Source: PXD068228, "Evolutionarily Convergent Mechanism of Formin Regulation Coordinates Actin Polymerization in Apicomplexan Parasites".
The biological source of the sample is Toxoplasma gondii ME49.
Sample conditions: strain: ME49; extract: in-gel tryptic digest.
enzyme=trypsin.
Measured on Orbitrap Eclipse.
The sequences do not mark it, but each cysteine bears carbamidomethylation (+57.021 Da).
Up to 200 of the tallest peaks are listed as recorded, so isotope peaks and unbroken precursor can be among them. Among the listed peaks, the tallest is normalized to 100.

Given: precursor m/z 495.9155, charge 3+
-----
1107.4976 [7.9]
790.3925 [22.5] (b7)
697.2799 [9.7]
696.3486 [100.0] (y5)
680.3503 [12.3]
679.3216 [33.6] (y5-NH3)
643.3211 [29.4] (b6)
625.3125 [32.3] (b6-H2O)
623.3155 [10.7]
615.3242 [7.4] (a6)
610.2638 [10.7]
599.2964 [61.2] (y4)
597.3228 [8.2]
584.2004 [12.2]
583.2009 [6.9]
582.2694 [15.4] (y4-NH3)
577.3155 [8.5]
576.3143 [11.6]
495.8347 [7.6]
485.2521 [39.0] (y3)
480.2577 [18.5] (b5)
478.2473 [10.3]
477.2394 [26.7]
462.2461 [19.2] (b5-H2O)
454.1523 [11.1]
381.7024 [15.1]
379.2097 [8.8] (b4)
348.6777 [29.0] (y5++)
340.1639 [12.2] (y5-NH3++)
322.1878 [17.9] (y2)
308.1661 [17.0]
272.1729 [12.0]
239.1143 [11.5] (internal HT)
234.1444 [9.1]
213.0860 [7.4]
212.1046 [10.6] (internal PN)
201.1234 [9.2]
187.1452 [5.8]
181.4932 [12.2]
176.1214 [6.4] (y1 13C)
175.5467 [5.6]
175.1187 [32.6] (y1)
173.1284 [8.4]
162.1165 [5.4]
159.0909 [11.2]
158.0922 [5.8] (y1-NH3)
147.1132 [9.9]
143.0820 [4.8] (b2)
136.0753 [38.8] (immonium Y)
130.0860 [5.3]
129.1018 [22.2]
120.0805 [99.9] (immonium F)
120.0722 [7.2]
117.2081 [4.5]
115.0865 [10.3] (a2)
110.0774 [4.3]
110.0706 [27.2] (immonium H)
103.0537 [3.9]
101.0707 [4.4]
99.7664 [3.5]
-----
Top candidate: AAVHTYFPNYFR
Estimated confidence: 0.99
Modifications: none | Molecular formula: C72H96N18O17 | Monoisotopic mass: 1484.7201 Da | Precursor mass error: +3.1 ppm | Share of listed intensity explained: 67% | Backbone bonds with an ion: 9 of 11 | Protein match: AP2 domain transcription factor AP2XII-5 (AP2XII5, A0A125YTS8) | Location: 1443-1454 | Taxon: Toxoplasma gondii | Neutral mass: 1484.725 Da